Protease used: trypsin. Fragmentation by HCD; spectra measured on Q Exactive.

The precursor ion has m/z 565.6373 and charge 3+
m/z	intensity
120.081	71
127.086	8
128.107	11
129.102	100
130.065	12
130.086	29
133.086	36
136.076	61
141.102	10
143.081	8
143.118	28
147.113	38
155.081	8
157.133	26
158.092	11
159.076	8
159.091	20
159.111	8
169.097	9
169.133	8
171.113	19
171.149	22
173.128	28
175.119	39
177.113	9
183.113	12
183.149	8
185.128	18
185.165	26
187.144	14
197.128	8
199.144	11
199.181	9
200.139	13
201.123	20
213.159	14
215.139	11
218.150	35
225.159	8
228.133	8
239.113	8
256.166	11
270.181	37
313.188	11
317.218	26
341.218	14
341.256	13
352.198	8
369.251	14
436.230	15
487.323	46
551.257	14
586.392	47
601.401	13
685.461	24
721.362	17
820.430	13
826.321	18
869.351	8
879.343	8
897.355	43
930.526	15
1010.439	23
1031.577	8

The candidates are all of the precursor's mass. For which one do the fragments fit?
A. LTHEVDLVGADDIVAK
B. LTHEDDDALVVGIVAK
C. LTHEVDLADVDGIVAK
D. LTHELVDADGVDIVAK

B
Matches (b and y ions) = 6 for A, 12 for B, 7 for C and 6 for D.

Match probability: 99%
Assigned peaks: 147.113 y1, 218.150 y2, 317.218 y3, 159.111 y3²⁺, 487.323 y5, 586.392 y6, 685.461 y7, 215.139 b2, 352.198 b3, 826.321 b7, 897.355 b8, 1010.439 b9, 129.102 y1-H2O, 130.086 y1-NH3, 200.139 y2-H2O, 201.123 y2-NH3, 197.128 b2-H2O, 879.343 b8-H2O, 187.144 a2, 256.166 int VVG, 270.181 int VGI, 341.218 int GIVA, 369.251 int LVVG